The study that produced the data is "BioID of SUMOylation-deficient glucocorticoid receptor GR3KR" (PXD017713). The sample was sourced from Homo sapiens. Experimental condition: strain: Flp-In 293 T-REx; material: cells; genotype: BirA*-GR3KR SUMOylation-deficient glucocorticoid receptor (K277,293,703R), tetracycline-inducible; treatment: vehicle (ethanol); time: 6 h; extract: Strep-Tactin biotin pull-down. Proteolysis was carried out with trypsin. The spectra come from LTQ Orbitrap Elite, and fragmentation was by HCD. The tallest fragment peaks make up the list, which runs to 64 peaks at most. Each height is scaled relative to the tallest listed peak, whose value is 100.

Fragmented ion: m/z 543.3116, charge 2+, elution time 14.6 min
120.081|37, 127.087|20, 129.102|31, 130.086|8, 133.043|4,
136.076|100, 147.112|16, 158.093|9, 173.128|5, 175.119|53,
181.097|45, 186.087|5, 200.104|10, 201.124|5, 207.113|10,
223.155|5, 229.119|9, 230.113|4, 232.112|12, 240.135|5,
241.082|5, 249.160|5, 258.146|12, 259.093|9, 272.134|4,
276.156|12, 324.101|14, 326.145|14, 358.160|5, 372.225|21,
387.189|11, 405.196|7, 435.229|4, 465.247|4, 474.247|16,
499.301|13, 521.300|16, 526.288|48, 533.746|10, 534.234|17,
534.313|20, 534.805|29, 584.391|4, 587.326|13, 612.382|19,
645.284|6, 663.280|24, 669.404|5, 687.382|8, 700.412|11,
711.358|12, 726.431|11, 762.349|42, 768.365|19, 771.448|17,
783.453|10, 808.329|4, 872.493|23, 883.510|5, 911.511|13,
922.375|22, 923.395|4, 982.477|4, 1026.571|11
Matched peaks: 175.12 y1 +R, 474.25 y5, 587.33 y6 +L, 700.41 y7 +L, 771.45 y8 +A, 872.49 y9 +T, 499.30 b4, 612.38 b5 +L, 669.40 b6 +G, 726.43 b7 +G, 783.45 b8 +G, 911.51 b9 +Q, 158.09 y1-NH3, 584.39 a5, 883.51 a9, 534.31 p-H2O²⁺, 534.81 p-NH3²⁺
Peptide call: (+57.02)-RTALLGGGQR
ID confidence: 65%
Competing matches: anything else (35%)
Observed mass: 1084.609 Da